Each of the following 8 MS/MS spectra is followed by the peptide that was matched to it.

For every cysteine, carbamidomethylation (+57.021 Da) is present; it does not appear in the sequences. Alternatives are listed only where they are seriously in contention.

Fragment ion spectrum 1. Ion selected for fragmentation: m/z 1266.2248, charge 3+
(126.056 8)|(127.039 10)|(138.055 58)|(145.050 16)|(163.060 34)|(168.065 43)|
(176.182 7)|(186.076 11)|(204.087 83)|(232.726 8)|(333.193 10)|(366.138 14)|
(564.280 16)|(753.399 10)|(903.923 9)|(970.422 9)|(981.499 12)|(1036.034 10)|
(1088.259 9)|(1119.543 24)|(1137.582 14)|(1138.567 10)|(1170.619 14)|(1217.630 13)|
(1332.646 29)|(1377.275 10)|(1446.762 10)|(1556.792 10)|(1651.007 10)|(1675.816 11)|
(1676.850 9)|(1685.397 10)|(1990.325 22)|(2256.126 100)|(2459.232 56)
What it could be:
#1 GGAPAN(HexNAc2Hex7)LTEIDVHDISYGIWK: highly likely
Peak assignments:
138.055  ox HexNAc fragment
168.065  ox HexNAc-2H2O
186.076  ox HexNAc-H2O
204.087  ox HexNAc
333.193  y2+
366.138  ox HexHexNAc
564.280  b7-NH3+
753.399  y6+
981.499  y8+
1036.034  y18++
1138.567  b12+
1217.630  y10+
1332.646  y11+
1556.792  y13-H2O+
1675.816  y14+
2256.126  Y0+
2459.232  Y1+

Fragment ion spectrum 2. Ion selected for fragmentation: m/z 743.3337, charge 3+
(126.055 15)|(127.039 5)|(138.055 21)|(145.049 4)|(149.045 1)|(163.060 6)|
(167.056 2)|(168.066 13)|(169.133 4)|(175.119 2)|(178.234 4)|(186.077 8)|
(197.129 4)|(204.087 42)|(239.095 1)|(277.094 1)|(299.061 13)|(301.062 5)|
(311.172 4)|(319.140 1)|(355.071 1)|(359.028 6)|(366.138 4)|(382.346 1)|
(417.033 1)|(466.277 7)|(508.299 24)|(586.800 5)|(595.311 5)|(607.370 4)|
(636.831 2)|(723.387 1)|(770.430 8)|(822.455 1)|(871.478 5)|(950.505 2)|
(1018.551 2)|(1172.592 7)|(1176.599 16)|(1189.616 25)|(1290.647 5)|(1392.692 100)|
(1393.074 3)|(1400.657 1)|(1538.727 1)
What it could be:
#1 GN(HexNAc2Hex3Fuc1)FTYVPVHR: highly likely
Peak assignments:
138.055  ox HexNAc fragment
168.066  ox HexNAc-2H2O
169.133  VP-CO internal
175.119  y1+
186.077  ox HexNAc-H2O
197.129  VP internal
204.087  ox HexNAc
319.140  b3+
366.138  ox HexHexNAc
508.299  y4+
595.311  Y0++
607.370  y5+
770.430  y6+
871.478  y7+
1018.551  y8+
1189.616  Y0+
1392.692  Y1+

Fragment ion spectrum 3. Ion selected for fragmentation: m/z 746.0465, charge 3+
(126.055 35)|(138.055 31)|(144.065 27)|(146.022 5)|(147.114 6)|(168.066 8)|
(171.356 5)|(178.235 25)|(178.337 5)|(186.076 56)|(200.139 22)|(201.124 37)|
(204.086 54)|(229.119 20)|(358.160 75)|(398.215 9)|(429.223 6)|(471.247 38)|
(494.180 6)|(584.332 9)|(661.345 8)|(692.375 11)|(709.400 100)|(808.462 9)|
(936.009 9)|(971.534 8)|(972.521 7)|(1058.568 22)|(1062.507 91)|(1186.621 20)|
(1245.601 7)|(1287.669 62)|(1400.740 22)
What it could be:
#1 DIEIITQSYVPTINHK + O-linked sugar of composition HexNAc1Hex1 (+365.132 Da) (site open): highly likely
Peak assignments:
138.055  ox HexNAc fragment
144.065  ox HexNAc fragment
147.114  y1+
168.066  ox HexNAc-2H2O
186.076  ox HexNAc-H2O
201.124  a2+
204.086  ox HexNAc
229.119  b2+
358.160  b3+
398.215  y3+
471.247  b4+
584.332  b5+
692.375  y6-NH3+
709.400  y6+
808.462  y7+
936.009  Y0++
971.534  y8+
1058.568  y9+
1186.621  y10+
1287.669  y11+
1400.740  y12+

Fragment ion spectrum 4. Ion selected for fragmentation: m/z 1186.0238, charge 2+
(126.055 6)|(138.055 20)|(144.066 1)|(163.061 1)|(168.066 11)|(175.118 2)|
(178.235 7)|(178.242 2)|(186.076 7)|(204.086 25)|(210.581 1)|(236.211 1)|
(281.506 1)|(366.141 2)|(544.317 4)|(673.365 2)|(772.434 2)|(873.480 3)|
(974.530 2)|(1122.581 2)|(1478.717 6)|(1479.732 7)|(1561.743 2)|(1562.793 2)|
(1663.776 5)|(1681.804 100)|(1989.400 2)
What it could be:
#1 FNEN(HexNAc2Hex3)TTVEAANIR: highly likely
Peak assignments:
138.055  ox HexNAc fragment
144.066  ox HexNAc fragment
168.066  ox HexNAc-2H2O
175.118  y1+
186.076  ox HexNAc-H2O
204.086  ox HexNAc
366.141  ox HexHexNAc
544.317  y5+
673.365  y6+
772.434  y7+
873.480  y8+
974.530  y9+
1478.717  Y0+
1479.732  Y0+ M+1
1681.804  Y1+

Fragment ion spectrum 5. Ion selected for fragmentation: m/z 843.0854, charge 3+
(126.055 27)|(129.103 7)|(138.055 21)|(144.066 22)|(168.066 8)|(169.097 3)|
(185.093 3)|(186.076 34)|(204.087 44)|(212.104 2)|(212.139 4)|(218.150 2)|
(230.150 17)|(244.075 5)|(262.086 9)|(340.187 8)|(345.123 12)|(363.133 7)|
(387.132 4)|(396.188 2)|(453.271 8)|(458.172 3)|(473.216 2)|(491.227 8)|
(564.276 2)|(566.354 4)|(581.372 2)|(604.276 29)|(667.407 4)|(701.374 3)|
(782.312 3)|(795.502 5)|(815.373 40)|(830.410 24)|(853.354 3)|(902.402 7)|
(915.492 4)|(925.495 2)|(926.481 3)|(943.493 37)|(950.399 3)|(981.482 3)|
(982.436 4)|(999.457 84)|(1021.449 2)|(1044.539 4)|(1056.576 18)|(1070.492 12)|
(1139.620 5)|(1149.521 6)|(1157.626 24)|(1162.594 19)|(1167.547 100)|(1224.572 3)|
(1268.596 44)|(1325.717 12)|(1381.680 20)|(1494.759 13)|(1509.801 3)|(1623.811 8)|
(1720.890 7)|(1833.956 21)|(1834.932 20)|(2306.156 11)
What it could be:
#1 CTTKPIEIITPAPSPNPCEAK and O-linked sugar of composition HexNAc1 (+203.079 Da), position not fixed by the fragments: highly likely
Peak assignments:
129.103  y1-H2O+
138.055  ox HexNAc fragment
144.066  ox HexNAc fragment
168.066  ox HexNAc-2H2O
169.097  PA internal
185.093  PS internal
186.076  ox HexNAc-H2O
204.087  ox HexNAc
212.104  PN internal
212.139  TK-H2O internal
218.150  y2+
230.150  TK internal
244.075  b2-H2O+
262.086  b2+
340.187  PIE internal
345.123  b3-H2O+
363.133  b3+
387.132  PCE internal
396.188  PSPN internal
453.271  PIEI internal
458.172  PCEA internal
473.216  b4-H2O+
491.227  b4+
564.276  PAPSPN internal
566.354  PIEII internal
604.276  y5+
667.407  PIEIIT internal
815.373  y7+
830.410  b7+
902.402  y8+
915.492  a8+
943.493  b8+
982.436  y9-NH3+
999.457  y9+
1056.576  b9+
1070.492  y10+
1139.620  b10-H2O+
1157.626  b10+
1162.594  Y0++
1167.547  y11+
1268.596  y12+
1325.717  b12+
1381.680  y13+
1494.759  y14+
1509.801  b14+
1623.811  y15+
1720.890  b16+
1833.956  y17+

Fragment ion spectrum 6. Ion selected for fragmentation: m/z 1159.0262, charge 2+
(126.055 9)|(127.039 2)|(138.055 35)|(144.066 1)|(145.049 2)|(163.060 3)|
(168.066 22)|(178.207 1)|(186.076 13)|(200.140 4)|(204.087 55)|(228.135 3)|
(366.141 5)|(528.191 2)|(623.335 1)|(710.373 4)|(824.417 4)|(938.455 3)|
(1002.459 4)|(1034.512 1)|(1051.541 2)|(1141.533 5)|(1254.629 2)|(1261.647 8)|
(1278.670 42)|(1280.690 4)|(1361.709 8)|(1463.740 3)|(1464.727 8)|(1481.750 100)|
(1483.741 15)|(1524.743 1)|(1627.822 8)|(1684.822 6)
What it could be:
#1 NLLNNSSEFLK, carrying an N-glycan of composition HexNAc2Hex3Fuc1 (+1038.375 Da) at an undetermined site: highly likely
Peak assignments:
138.055  ox HexNAc fragment
144.066  ox HexNAc fragment
168.066  ox HexNAc-2H2O
186.076  ox HexNAc-H2O
200.140  a2+
204.087  ox HexNAc
228.135  b2+
366.141  ox HexHexNAc
528.191  ox Hex2HexNAc
623.335  y5+
710.373  y6+
824.417  y7+
938.455  y8+
1002.459  b9-NH3+
1034.512  y9-NH3+
1051.541  y9+
1278.670  Y0+
1481.750  Y1+
1627.822  Y1+Fuc+
1684.822  Y2+

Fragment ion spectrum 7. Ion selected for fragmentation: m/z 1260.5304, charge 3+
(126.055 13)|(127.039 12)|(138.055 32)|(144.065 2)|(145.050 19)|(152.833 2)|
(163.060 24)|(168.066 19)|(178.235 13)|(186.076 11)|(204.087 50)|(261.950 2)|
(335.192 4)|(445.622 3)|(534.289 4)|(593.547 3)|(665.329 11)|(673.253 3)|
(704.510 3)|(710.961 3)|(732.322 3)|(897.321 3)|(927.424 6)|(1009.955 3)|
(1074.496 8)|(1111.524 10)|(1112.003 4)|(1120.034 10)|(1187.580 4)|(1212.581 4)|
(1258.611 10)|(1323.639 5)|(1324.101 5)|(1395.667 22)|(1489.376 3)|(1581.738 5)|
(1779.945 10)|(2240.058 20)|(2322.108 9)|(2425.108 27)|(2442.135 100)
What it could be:
#1 EIN(HexNAc2Hex7)ETAWHALFFDMGAASTK: highly likely
Peak assignments:
138.055  ox HexNAc fragment
144.065  ox HexNAc fragment
168.066  ox HexNAc-2H2O
186.076  ox HexNAc-H2O
204.087  ox HexNAc
335.192  y3+
534.289  y6+
665.329  y7+
927.424  y9+
1074.496  y10+
1120.034  Y0++
1187.580  y11+
1258.611  y12+
1395.667  y13+
1581.738  y14+
2442.135  Y1+

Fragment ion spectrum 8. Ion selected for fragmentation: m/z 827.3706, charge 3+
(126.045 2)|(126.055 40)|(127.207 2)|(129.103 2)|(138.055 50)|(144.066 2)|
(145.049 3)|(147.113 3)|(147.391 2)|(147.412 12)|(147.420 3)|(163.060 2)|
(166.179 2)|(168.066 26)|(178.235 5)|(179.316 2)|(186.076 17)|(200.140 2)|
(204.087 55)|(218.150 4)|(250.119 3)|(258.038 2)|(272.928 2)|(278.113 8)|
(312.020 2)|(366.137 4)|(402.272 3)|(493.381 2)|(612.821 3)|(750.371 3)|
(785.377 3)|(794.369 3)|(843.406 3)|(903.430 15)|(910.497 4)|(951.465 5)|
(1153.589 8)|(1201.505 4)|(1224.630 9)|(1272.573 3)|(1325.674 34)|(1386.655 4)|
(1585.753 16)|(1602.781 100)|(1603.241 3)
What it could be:
#1 NYTAENHELEALAK plus an N-glycan near 876 Da; its composition is open, taking the precursor as the M+1 isotope peak: highly likely
Peak assignments:
129.103  y1-H2O+
138.055  ox HexNAc fragment
144.066  ox HexNAc fragment
147.113  y1+
168.066  ox HexNAc-2H2O
186.076  ox HexNAc-H2O
200.140  y2-H2O+
204.087  ox HexNAc
218.150  y2+
250.119  a2+
278.113  b2+
366.137  ox HexHexNAc
402.272  y4+
612.821  y11++
903.430  Y1++
910.497  y8+
1153.589  y10+
1201.505  b10+
1224.630  y11+
1272.573  b11+
1325.674  y12+
1602.781  Y0+

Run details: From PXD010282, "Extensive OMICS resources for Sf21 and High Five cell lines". The study's record names Spodoptera frugiperda and Trichoplusia ni. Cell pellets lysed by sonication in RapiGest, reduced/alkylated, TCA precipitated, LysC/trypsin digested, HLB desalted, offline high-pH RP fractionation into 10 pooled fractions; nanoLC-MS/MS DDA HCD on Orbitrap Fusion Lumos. Proteolysis was carried out with trypsin. Charge deconvolution was applied to those fragments whose charge was readable.